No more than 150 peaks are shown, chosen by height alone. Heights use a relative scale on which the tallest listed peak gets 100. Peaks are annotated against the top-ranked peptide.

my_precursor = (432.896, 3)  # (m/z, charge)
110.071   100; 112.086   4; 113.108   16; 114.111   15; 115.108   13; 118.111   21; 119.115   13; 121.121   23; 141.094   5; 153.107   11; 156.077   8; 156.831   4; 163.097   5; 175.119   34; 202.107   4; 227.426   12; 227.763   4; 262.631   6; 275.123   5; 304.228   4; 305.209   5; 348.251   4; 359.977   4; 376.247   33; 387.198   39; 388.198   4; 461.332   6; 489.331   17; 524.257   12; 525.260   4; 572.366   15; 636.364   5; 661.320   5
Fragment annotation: y1 175.119 | y3 387.198 | y4 524.257 | y4²⁺ 262.631 | y5 661.320 | b1 376.247 | b2 489.331 | b3 636.364 | b3-CH4SO 572.366 | a1 348.251 | a2 461.332 | internal HH 275.123 | immonium H 110.071 | immonium R-NH3 112.086 | reporter ion 113.108 | reporter ion 114.111 | reporter ion 115.108 | reporter ion 118.111 | reporter ion 119.115 | reporter ion 121.121 | y3 isotope 388.198 | y4 isotope 525.260
Candidates:
1) [+304.2054]-ALM[+15.9949]HHPDR: near certain
Mods: an iTRAQ 8-plex tag on the N-terminus and oxidation on M3
Calculated mass: 1295.6711 Da
Matched intensity: 86%
Cleavages seen: 6 of 7
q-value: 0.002
Source protein: DnaJ homolog subfamily C member 7 (DNAJC7, A0A8C2R487)
Location: 405-412
Neutral mass: 1295.666 Da

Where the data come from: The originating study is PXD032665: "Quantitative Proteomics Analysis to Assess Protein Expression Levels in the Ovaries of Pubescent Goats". Sample origin: Capra hircus. Peptides were produced with trypsin as the protease. Which instrument? Q Exactive HF.